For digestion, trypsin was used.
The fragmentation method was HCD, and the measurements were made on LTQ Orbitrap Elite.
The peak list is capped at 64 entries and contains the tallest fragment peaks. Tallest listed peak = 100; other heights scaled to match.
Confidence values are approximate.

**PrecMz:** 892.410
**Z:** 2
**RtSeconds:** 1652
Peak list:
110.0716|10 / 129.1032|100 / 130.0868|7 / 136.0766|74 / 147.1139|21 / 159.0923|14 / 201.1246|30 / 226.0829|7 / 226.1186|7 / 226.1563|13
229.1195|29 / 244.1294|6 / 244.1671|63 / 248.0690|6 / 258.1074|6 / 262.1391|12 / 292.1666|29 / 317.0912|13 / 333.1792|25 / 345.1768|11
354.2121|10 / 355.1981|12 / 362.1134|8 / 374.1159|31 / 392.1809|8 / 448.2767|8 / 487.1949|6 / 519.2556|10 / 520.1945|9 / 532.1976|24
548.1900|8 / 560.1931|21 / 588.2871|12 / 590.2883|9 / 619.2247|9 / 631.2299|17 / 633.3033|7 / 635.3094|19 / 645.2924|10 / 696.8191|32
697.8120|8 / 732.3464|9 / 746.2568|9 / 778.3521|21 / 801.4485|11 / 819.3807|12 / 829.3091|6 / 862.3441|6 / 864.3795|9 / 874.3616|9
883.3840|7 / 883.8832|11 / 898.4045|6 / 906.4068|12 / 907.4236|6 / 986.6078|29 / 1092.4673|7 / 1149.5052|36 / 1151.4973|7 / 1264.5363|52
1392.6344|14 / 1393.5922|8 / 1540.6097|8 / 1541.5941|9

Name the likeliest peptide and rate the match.
DLYKDGGESSGSSEQPK
Posterior probability: 0.99
Competing matches: n/a

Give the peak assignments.
129.10,y1-H2O
130.09,y1-NH3
136.08,immonium Y
147.11,y1
201.12,a2
226.12,QP internal
226.16,y2-H2O
229.12,b2
244.13,KD internal
244.17,y2
258.11,EQ internal
292.17,YK internal
354.21,y3-H2O
355.20,y3-NH3
392.18,b3
588.29,y5
635.31,b5
696.82,y14 2+
732.35,y7
778.35,y15 2+
819.38,y8
883.38,precursor-H2O 2+
883.88,precursor-NH3 2+
906.41,y9
1092.47,y11
1149.51,y12
1264.54,y13
1392.63,y14
1540.61,b15

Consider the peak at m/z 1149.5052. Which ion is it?
Ion: y12. m/z: 1149.5052. Corresponds to the last 12 residues (GGESSGSSEQPK), charge 1+.